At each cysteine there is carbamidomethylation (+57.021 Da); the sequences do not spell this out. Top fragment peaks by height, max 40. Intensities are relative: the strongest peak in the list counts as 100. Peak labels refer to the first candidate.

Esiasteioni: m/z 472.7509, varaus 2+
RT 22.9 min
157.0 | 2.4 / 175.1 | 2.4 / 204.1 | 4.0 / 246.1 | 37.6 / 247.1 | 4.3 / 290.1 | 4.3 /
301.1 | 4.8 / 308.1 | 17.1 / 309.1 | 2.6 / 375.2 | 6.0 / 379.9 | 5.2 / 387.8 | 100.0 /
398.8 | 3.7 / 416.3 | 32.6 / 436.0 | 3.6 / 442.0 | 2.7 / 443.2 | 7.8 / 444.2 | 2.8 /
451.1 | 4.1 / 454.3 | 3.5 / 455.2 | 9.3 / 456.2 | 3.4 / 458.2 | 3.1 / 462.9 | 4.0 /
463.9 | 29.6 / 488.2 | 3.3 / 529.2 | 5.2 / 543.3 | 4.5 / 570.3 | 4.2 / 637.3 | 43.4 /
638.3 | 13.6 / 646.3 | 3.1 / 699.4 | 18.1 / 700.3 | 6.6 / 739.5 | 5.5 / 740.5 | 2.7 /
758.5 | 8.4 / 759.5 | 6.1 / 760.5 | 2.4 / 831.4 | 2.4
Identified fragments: y1 175.1 | y2 246.1 | y3 375.2 | y5 637.3 | y6(2+) 387.8 | y7 831.4 | y7(2+) 416.3 | b3 308.1 | b5 570.3 | b6 699.4 | y1-H2O 157.0 | b3-H2O 290.1 | a4 443.2 | p-H2O(2+) 463.9 | y5 isotope 638.3 | b6 isotope 700.3
Putative peptide: IGHYVEAR
Estimated probability: 99%
Other contenders: none
Modifications: none
Calculated mass: 943.4876 Da
Explained intensity: 76%
Cleavages seen: 6 of 7
Measured neutral mass: 943.487 Da

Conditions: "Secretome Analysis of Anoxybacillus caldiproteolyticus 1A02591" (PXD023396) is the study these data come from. The sample was sourced from Thermaerobacillus caldiproteolyticus. Recorded for this sample: strain: 1A02591; material: culture supernatant (secretome); medium: casein medium (0.3% casein, 0.2% yeast extract, artificial seawater, pH 7.5); time: 12 h growth at 55°C; extract: TCA/acetone precipitated proteins, trypsin digest; genome: JAEILW000000000. Enzyme used for proteolysis: trypsin. Data were collected with CID fragmentation on LTQ Orbitrap Elite. The fragment scans are low resolution (about ±0.5 m/z).